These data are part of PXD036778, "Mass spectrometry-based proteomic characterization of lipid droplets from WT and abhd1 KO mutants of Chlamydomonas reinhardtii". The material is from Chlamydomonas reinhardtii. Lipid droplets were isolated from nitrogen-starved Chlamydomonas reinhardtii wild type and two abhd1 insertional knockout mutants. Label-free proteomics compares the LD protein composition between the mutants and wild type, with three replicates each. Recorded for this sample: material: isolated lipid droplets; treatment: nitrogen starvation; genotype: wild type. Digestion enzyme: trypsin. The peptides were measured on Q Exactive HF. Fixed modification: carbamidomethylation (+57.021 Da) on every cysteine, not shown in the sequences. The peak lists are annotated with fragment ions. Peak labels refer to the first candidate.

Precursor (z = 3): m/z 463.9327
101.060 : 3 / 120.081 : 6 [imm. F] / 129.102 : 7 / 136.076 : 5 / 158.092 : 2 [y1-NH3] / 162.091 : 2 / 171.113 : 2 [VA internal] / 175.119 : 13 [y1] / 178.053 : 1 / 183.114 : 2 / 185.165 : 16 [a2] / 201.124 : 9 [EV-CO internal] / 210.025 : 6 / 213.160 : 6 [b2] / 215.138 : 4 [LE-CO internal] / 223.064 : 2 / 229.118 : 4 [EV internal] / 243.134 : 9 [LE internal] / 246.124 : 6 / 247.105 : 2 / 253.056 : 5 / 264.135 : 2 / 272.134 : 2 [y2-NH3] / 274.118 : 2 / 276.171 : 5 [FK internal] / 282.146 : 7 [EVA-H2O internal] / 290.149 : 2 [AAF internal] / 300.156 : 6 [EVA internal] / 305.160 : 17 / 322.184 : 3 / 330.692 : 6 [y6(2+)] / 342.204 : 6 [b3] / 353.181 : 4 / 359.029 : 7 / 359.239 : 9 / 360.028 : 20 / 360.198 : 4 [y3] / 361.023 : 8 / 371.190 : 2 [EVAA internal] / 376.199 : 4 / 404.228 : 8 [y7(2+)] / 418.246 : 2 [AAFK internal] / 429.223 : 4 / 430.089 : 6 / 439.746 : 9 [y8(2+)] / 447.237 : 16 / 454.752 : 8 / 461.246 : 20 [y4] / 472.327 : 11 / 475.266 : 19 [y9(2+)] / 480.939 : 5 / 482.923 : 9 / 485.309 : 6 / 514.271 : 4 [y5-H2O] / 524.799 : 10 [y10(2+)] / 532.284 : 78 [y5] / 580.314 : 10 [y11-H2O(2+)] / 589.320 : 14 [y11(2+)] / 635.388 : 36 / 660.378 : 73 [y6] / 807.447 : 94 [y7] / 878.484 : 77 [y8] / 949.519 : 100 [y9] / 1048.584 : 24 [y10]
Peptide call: VLEVAAFKATANR, high, 99%
Chemical formula: C62H104N18O18
Explained intensity: 75%
Bonds covered: 10 of 12
From protein: Uncharacterized protein (CHLRE_12g509750v5, A8IKI9)
Location: 119-131
Organism: Chlamydomonas reinhardtii
Precursor neutral mass: 1388.776 Da
Order taken from the database: V1-L2, A11-N12